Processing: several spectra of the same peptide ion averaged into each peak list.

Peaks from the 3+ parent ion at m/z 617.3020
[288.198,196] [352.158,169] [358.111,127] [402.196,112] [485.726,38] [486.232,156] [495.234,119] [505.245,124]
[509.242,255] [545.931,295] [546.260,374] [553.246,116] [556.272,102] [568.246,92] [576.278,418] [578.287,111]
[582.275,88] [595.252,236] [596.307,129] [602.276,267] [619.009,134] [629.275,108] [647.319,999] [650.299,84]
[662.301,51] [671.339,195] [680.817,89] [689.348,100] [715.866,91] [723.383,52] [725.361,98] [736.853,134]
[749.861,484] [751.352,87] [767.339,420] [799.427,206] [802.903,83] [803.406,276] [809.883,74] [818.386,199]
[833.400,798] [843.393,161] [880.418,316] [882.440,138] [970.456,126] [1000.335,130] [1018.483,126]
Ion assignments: 505.25 [y4]; 576.28 [y5 +A]; 647.32 [y6 +A]; 833.40 [y7 +W]; 970.46 [y8 +H]; 485.73 [y8++]; 749.86 [y13++]; 818.39 [y14++ +H]; 545.93 [y14+++]; 352.16 [b3 +DVH]; 595.25 [b5 +GW]; 767.34 [b7 +TA]; 880.42 [b8 +L]; 509.24 [b9++ +H]; 602.28 [b10++ +W]; 809.88 [b14++]; 546.26 [y14+++ M+1]
Possible peptides:
1) DVHGWTALHWAAIC[Carbamidomethyl]GR (confidence 99%)
Modified residues: carbamidomethylation on C14 | Elemental formula: C83H120N26O21S | Residues whose order the peaks leave open: D1-V2, G4-W5, T6-A7, I13-C14, G15-R16

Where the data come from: Origin (species): Zea mays. Fragmentation type: CID.